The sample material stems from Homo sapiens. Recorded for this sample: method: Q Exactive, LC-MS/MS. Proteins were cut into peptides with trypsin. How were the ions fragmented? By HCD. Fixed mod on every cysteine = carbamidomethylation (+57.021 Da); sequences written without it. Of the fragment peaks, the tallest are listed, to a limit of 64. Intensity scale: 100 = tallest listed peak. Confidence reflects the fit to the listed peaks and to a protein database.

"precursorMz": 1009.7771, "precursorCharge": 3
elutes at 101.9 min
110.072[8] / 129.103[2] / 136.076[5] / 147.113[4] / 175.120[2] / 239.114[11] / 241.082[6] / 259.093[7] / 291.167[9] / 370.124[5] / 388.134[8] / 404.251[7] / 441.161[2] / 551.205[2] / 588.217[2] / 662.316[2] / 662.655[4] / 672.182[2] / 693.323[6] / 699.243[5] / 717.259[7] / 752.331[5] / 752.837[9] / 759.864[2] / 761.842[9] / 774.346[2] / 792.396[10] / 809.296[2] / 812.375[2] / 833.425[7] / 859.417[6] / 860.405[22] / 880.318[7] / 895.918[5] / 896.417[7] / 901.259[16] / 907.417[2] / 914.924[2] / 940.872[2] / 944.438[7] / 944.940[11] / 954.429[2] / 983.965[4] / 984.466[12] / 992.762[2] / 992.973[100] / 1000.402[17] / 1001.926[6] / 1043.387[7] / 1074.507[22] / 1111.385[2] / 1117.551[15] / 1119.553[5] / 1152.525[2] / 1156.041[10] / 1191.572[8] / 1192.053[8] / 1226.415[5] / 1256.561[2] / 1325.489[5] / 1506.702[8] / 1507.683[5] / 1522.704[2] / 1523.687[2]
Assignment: EEEEEAYYPPAPPPYSETDSQASRER (prob. 90%)
Formula: C130H187N33O51
Error: +1.4 ppm
Matched intensity: 57%
Backbone bonds with an ion: 11 of 25
From protein: Lipolysis-stimulated lipoprotein receptor (LSR, Q86X29)
Observed mass: 3026.309 Da
Order taken from the database: P12-D19, S20-E25
Peaks accounted for:
110.072[8] <unknown> / 129.103[2] <unknown> / 136.076[5] <imm. Y> / 147.113[4] <unknown> / 175.120[2] <y1> / 239.114[11] <unknown> / 241.082[6] <b2-H2O> / 259.093[7] <b2> / 291.167[9] <unknown> / 370.124[5] <b3-H2O> / 388.134[8] <b3> / 404.251[7] <unknown> / 441.161[2] <unknown> / 551.205[2] <unknown> / 588.217[2] <unknown> / 662.316[2] <unknown> / 662.655[4] <unknown> / 672.182[2] <unknown> / 693.323[6] <unknown> / 699.243[5] <b6-H2O> / 717.259[7] <b6> / 752.331[5] <unknown> / 752.837[9] <unknown> / 759.864[2] <unknown> / 761.842[9] <unknown> / 774.346[2] <unknown> / 792.396[10] <unknown> / 809.296[2] <unknown> / 812.375[2] <unknown> / 833.425[7] <y7> / 859.417[6] <unknown> / 860.405[22] <y15++> / 880.318[7] <b7> / 895.918[5] <y16++> / 896.417[7] <y16++ M+1> / 901.259[16] <unknown> / 907.417[2] <unknown> / 914.924[2] <unknown> / 940.872[2] <unknown> / 944.438[7] <y17++> / 944.940[11] <y17++ M+1> / 954.429[2] <unknown> / 983.965[4] <y18-H2O++> / 984.466[12] <y18-NH3++> / 992.762[2] <unknown> / 992.973[100] <y18++> / 1000.402[17] <unknown> / 1001.926[6] <unknown> / 1043.387[7] <b8> / 1074.507[22] <y19++> / 1111.385[2] <unknown> / 1117.551[15] <unknown> / 1119.553[5] <unknown> / 1152.525[2] <unknown> / 1156.041[10] <y20++> / 1191.572[8] <y21++> / 1192.053[8] <unknown> / 1226.415[5] <unknown> / 1256.561[2] <unknown> / 1325.489[5] <unknown> / 1506.702[8] <unknown> / 1507.683[5] <y13-H2O> / 1522.704[2] <unknown> / 1523.687[2] <unknown>